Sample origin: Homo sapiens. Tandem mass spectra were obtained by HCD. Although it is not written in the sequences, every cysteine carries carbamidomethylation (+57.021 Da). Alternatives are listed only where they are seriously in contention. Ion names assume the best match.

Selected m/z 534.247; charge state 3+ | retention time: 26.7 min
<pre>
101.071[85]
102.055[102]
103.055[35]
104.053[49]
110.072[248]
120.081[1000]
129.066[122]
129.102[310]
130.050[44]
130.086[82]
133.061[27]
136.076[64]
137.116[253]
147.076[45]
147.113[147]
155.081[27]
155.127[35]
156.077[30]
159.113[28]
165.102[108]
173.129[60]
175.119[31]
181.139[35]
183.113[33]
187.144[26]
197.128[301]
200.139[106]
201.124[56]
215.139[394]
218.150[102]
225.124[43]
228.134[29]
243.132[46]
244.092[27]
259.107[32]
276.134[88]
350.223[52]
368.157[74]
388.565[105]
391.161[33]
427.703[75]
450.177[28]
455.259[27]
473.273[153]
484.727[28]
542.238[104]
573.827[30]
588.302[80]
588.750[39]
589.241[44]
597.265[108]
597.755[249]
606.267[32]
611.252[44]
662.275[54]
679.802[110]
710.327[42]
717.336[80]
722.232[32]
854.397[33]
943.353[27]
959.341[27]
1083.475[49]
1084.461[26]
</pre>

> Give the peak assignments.
101.071 [immonium Q], 102.055 [a1], 110.072 [immonium H], 120.081 [immonium F], 129.102 [y1-H2O], 130.086 [y1-NH3], 147.113 [y1], 155.081 [GP internal], 200.139 [y2-H2O], 201.124 [y2-NH3], 215.139 [a2], 218.150 [y2], 225.124 [b2-H2O], 228.134 [y5-H2O^2+], 243.132 [b2], 244.092 [QD internal], 276.134 [FQ internal], 391.161 [FQD internal], 427.703 [y8^2+], 455.259 [y5-H2O], 473.273 [y5], 484.727 [y9^2+], 542.238 [y10^2+], 588.302 [y6], 597.265 [y11-H2O^2+], 597.755 [y11-NH3^2+], 606.267 [y11^2+], 679.802 [y12^2+], 717.336 [y7], 854.397 [y8], 1083.475 [y10]

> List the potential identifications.
1) EIFQDNHEDGPTAK (prob. 99%)

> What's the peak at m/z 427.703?
mz=427.703; ion=y8^2+; description=the last 8 residues (HEDGPTAK), charge 2+